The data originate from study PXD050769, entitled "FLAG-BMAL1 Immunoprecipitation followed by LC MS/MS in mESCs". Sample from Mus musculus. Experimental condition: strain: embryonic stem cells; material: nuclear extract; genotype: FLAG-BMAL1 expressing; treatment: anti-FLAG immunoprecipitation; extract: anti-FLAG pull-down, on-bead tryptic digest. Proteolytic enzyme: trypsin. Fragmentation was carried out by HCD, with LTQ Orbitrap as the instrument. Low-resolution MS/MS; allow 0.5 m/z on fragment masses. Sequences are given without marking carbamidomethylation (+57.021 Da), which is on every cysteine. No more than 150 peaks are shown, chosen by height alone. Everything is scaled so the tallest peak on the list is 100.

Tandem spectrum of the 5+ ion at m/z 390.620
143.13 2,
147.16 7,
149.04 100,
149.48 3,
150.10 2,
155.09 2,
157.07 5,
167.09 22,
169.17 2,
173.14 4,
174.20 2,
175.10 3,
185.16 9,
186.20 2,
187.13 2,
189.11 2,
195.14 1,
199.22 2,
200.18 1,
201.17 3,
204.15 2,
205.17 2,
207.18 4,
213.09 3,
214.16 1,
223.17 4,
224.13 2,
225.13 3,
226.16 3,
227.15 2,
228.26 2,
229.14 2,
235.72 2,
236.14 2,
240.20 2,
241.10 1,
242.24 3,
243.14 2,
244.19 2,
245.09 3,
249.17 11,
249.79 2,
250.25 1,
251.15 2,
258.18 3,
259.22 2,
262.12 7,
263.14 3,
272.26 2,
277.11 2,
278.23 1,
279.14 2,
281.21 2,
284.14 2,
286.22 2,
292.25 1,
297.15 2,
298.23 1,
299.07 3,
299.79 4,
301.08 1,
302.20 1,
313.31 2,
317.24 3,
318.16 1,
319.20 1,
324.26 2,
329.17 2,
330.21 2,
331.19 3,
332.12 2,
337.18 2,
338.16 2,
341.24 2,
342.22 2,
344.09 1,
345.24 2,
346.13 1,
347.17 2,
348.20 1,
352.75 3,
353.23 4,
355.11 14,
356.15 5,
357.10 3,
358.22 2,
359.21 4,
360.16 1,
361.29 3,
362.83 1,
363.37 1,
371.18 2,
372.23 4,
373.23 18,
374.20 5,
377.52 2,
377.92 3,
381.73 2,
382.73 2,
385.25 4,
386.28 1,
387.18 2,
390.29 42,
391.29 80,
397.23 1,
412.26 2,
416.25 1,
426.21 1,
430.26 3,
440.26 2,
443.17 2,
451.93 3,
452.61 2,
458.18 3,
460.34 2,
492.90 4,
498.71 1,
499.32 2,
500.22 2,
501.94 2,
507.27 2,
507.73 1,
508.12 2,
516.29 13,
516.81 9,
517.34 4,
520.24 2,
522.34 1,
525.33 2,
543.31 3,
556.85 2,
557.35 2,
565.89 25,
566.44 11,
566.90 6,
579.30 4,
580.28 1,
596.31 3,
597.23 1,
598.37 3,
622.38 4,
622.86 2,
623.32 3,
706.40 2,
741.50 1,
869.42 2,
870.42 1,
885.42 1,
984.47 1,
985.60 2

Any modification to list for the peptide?
Modifications to report: none.

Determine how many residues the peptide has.
17 residues in total.

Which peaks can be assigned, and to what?
147.16 = y1, 262.12 = y2, 516.29 = y9 2+, 565.89 = y10 2+, 242.24 = b2, 543.31 = b5, 373.23 = y3-NH3, 374.20 = y3-NH3 iso1

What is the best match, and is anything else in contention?
LKETAYIVERPSTAKDK
Match confidence: 0.99

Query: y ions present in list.
y1, y2, y9 and y10.

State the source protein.
Bcl-2-associated transcription factor 1 (Bclaf1, Q8K019), residues 459 to 475.

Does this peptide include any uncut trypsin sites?
Missed cleavage count: 2; located after K2 and K15.

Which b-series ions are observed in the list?
b2 and b5.